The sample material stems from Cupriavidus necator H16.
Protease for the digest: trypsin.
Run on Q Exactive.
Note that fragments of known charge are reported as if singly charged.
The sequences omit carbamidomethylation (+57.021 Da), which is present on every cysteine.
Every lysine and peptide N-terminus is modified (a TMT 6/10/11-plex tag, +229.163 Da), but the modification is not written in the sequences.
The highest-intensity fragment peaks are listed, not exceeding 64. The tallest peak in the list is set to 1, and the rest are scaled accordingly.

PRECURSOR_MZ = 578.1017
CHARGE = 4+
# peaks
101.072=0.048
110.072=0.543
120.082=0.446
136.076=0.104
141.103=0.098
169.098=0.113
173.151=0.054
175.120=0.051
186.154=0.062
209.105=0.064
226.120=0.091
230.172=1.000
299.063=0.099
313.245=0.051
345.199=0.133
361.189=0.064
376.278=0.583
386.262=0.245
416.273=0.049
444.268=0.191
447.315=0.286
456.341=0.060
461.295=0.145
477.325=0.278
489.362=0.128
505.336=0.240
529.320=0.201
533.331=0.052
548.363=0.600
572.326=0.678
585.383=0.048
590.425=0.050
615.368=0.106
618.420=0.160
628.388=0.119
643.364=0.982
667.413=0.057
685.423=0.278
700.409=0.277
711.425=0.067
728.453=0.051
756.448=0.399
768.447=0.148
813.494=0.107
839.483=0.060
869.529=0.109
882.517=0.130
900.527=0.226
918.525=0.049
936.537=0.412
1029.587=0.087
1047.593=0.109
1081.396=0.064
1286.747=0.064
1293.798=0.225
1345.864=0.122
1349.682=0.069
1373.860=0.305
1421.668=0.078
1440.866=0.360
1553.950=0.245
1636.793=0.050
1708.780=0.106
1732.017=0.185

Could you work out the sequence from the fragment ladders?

A neutral mass of 2308.378 Da follows from the precursor at m/z 578.1017 with charge 4+.

y series read C-terminus first; origin at water plus a proton (19.018):
y1 376.278: +357.260 = K(+229.16)
y2 447.315: +71.037 = A
y3 548.363: +101.048 = T
y4 711.425: +163.062 = Y
y5 768.447: +57.022 = G
y6 839.483: +71.036 = A
y7 936.537: +97.054 = P
y8 1293.798: +357.261 = K(+229.16)
y9 1440.866: +147.068 = F
y10 1553.950: +113.084 = L/I
MH+ minus the last y ion: 755.43 = a stretch of undetermined residues

b series from the N-terminal end, starting value H+ (1.007):
b1 345.199: +344.192 = D with the terminal +229.16
b2 444.268: +99.069 = V
b3 572.326: +128.058 = Q
b4 643.364: +71.038 = A
b5 756.448: +113.084 = L/I
b6 869.529: +113.081 = L/I
b8 1373.860: +504.331 = a gap that may be F + K(+229.16) (this step gives no order)

The matching peptide is DVQALLFKPAGYTAK; 2308.376 Da is its calculated mass. The mass differences alone cannot distinguish L from I.

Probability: 0.99
Interpreted peaks: 101.072 [imm. Q], 120.082 [imm. F], 136.076 [imm. Y], 141.103 [int(PA-CO)], 169.098 [int(PA)], 226.120 [int(PAG)], 230.172 [tag ion], 345.199 [b1], 376.278 [y1], 416.273 [a2], 444.268 [b2], 447.315 [y2], 505.336 [int(FK)], 548.363 [y3], 572.326 [b3], 615.368 [a4], 618.420 [int(LFK)], 643.364 [b4], 711.425 [y4], 728.453 [a5], 756.448 [b5], 768.447 [y5], 839.483 [y6], 869.529 [b6], 918.525 [y7-H2O], 936.537 [y7], 1293.798 [y8], 1345.864 [a8], 1373.860 [b8], 1440.866 [y9], 1553.950 [y10]